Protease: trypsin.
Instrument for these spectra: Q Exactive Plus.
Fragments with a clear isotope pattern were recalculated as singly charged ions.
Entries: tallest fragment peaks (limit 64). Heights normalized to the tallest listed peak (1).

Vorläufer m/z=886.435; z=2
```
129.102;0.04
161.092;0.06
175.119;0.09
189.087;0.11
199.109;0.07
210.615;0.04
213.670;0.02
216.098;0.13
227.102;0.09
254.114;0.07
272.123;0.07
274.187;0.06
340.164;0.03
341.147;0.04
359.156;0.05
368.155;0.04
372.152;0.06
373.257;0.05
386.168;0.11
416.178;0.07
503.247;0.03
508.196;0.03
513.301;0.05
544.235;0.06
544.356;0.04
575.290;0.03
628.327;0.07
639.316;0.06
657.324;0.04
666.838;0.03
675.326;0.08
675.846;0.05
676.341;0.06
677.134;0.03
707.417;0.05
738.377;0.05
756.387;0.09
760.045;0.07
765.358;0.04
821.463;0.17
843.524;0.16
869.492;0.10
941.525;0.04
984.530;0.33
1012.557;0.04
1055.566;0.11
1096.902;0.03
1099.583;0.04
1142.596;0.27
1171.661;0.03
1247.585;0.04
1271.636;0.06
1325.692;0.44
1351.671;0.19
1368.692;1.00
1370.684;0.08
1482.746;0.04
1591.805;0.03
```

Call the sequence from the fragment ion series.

The neutral mass is 1770.855 Da for the 2+ precursor at m/z 886.435.

y series read C-terminus first; origin at water plus a proton (19.018):
y1 175.119: +156.101 = R
y2 274.187: +99.068 = V
y3 373.257: +99.070 = V
y4 544.356: +171.099 = K(+43.01)
y5 707.417: +163.061 = Y
y6 821.463: +114.046 = N
y7 984.530: +163.067 = Y
y8 1055.566: +71.036 = A
y9 1142.596: +87.030 = S
y10 1271.636: +129.040 = E
y11 1368.692: +97.056 = P
y12 1482.746: +114.054 = N
From the last y ion to the intact peptide (MH+): 289.12 = an open gap

Combined: <gap 289.12>NPESAYNYK[+43.0058]VVR. These steps give only the mass of each gap.

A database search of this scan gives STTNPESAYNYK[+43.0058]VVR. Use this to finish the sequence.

289.12 = STT (calculated 289.127)
The peptide's calculated mass is 1770.854 Da.

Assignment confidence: probable, 90%
Fragment ions:
  161.092 a2
  175.119 y1
  189.087 b2
  199.109 internal-PE-CO
  216.098 internal-TN
  227.102 internal-PE
  272.123 b3-H2O
  274.187 y2
  341.147 internal-NPE
  373.257 y3
  386.168 b4-H2O
  544.356 y4
  675.846 y11-H2O^2
  676.341 y11-NH3^2
  707.417 y5
  821.463 y6
  984.530 y7
  1055.566 y8
  1142.596 y9
  1271.636 y10
  1351.671 y11-NH3
  1368.692 y11
  1482.746 y12